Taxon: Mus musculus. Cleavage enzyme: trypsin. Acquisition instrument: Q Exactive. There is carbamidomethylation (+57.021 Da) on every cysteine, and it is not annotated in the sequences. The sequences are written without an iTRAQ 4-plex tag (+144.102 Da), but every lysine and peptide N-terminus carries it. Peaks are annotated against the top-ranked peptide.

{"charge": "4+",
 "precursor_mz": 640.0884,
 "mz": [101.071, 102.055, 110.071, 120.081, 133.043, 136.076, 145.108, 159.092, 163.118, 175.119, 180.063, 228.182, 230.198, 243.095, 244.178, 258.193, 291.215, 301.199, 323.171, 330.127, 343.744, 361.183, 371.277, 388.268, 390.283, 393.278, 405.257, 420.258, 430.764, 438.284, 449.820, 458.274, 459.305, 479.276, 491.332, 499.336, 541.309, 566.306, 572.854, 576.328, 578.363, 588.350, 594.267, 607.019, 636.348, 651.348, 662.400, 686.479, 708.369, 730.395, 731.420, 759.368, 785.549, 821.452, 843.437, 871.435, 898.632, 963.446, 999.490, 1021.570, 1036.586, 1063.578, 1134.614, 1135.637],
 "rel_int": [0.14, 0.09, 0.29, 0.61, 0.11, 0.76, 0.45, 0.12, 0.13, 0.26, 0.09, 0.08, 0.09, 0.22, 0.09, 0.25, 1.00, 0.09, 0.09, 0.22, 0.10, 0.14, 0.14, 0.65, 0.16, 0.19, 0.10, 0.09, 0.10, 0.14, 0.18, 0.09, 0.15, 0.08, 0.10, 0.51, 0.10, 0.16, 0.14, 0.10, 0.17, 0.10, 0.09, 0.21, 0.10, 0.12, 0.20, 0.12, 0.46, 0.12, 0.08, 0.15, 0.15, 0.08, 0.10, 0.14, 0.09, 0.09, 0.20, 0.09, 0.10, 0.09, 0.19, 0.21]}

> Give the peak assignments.
291.22  y1
388.27  y2
459.31  y3
588.35  y4
1036.59  y8
730.40  y13++
258.19  b1
651.35  b4
708.37  b5
871.44  b6
999.49  b7
230.20  a1
843.44  a6
323.17  internal PPGA
101.07  imm(Q)
102.06  imm(E)
136.08  imm(Y)
145.11  whole tag

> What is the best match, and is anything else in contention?
LYTEGYQVPPGATYTAIEAPK - 0.99

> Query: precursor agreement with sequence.
theoretical_mz=640.0912; error=-4.3 ppm.

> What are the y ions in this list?
y1, y2, y3, y4, y8 and y13.

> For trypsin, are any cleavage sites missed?
Zero.

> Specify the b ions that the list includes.
b1, b4, b5, b6 and b7.